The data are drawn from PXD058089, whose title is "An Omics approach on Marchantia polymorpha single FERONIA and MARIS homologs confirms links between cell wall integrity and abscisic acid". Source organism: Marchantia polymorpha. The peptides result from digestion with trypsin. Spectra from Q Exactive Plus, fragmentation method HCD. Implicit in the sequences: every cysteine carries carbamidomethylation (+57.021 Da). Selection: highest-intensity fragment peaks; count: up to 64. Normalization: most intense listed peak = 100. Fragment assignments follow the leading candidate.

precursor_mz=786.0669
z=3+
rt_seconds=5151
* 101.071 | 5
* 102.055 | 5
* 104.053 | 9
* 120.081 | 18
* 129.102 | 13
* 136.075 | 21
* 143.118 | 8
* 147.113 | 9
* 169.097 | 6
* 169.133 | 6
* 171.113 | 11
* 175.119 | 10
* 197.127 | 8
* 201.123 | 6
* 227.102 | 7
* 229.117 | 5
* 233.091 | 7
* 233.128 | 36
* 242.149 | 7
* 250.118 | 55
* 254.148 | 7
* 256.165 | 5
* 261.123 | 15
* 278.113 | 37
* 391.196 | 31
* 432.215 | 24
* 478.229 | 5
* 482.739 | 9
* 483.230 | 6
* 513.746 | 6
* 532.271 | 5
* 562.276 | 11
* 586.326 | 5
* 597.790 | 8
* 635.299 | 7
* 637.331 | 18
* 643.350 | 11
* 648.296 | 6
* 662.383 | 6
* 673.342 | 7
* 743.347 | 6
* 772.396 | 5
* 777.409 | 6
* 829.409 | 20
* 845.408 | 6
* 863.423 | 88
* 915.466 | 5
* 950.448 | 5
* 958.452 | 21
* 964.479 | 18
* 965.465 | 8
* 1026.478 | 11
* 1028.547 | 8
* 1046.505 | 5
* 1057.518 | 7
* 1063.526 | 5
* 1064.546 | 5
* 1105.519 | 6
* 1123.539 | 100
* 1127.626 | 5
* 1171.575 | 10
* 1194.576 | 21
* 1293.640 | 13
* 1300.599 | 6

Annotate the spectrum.
147.113,y1
637.331,y6
863.423,y8
432.215,y8²⁺
1026.478,y9
513.746,y9²⁺
1123.539,y10
562.276,y10²⁺
1194.576,y11
597.790,y11²⁺
1293.640,y12
278.113,b2
391.196,b3
478.229,b4
964.479,b9
1063.526,b10
129.102,y1-H2O
845.408,y8-H2O
1105.519,y10-H2O
648.296,b6-H2O
1046.505,b10-NH3
250.118,a2
143.118,internal VA-CO
169.097,internal AP
171.113,internal VA
201.123,internal IS
227.102,internal PE
233.128,internal PY-CO
242.149,internal LQ
256.165,internal GVV
261.123,internal PY
101.071,immonium Q
102.055,immonium E
120.081,immonium F
136.075,immonium Y

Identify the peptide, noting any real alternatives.
NYISSTLQGVVAPYPEGQASFK [0.99]

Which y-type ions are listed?
y1, y6, y8, y9, y10, y11 and y12.

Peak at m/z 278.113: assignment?
You are looking at b2 at m/z 278.113, which corresponds to the first 2 residues (NY), charge 1+.

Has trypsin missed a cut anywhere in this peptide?
No.